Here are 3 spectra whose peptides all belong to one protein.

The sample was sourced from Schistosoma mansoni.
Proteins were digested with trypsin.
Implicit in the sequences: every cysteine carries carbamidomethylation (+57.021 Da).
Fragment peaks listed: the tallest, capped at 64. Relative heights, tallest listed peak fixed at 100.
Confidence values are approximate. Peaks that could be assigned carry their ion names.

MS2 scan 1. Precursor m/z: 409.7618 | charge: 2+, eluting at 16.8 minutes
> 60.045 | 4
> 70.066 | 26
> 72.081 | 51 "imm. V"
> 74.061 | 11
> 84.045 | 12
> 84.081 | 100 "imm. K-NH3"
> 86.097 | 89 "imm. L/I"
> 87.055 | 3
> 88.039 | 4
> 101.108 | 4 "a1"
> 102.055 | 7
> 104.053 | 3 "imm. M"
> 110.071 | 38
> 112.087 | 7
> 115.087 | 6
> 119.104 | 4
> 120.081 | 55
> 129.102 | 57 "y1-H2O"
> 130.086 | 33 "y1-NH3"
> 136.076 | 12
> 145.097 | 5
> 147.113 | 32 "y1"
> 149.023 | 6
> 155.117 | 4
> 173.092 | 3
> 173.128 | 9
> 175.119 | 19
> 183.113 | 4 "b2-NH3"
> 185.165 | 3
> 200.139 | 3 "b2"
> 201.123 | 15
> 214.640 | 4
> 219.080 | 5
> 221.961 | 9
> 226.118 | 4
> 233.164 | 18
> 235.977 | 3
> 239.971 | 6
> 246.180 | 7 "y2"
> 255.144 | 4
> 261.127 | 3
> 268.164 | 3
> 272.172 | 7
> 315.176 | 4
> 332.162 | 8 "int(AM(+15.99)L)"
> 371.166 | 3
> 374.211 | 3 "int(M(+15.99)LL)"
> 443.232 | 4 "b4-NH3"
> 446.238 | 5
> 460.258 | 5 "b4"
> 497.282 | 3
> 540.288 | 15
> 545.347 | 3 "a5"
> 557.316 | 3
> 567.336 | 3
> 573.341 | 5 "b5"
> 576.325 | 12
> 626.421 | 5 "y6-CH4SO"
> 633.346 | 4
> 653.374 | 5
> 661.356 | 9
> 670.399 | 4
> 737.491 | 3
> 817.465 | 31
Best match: KAM(+15.99)LLVK
Reliability: 99%

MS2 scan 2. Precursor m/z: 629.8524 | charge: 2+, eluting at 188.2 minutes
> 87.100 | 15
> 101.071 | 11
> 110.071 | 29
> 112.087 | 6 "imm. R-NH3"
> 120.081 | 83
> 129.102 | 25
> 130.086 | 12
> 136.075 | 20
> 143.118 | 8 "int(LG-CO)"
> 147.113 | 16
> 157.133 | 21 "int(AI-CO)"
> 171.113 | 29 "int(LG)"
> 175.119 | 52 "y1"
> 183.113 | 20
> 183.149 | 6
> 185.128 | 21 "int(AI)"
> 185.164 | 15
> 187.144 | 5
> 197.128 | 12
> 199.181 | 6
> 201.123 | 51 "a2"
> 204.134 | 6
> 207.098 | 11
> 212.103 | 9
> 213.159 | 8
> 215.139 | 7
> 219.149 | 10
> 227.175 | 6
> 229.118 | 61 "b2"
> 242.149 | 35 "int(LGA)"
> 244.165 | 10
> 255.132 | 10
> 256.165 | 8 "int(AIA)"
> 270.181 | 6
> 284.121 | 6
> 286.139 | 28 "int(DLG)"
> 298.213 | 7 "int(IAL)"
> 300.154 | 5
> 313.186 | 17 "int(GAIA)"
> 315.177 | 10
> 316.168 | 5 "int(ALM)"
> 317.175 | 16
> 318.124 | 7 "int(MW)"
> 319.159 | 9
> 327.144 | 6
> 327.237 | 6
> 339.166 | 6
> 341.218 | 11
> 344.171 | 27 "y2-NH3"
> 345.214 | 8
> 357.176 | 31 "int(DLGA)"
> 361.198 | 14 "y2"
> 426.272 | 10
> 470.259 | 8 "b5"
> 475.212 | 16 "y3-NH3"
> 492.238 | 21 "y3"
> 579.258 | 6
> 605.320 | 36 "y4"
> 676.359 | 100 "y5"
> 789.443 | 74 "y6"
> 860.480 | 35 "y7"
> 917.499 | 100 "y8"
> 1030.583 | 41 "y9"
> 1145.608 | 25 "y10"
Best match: LDLGAIALMWR
Reliability: 99%

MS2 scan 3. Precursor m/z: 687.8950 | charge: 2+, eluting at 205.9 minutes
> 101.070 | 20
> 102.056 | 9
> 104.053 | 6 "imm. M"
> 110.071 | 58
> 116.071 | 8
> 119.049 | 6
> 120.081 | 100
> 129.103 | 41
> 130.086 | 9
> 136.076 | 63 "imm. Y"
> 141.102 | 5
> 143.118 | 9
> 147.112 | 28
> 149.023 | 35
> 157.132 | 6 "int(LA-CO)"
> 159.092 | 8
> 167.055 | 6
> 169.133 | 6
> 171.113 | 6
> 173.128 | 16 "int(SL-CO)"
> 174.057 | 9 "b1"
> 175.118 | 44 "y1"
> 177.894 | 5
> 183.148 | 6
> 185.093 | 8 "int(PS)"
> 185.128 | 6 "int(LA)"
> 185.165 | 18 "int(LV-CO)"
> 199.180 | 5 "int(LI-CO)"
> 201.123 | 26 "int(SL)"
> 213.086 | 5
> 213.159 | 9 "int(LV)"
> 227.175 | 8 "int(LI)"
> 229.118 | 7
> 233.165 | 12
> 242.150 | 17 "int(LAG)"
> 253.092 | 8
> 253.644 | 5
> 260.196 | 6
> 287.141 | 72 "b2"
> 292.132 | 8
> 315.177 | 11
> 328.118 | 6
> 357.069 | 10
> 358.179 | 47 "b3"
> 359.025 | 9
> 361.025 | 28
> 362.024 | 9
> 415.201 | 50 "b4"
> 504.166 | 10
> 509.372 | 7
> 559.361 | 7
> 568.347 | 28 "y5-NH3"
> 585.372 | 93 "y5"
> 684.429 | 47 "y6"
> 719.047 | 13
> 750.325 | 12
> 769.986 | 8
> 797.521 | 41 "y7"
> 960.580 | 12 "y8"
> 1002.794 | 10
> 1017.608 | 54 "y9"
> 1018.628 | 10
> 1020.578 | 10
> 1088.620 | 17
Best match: (+42.01)-MLAGYLVPSLIR
Reliability: 99%

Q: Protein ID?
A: 6-phosphogluconate dehydrogenase, decarboxylating (A0A5K4F8U0).

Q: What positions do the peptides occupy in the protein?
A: MLAGYLVPSLIR (1-12), KAMLLVK (84-90), LDLGAIALMWR (371-381).

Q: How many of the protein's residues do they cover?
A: Coverage by residue: 30 of 501 (6%).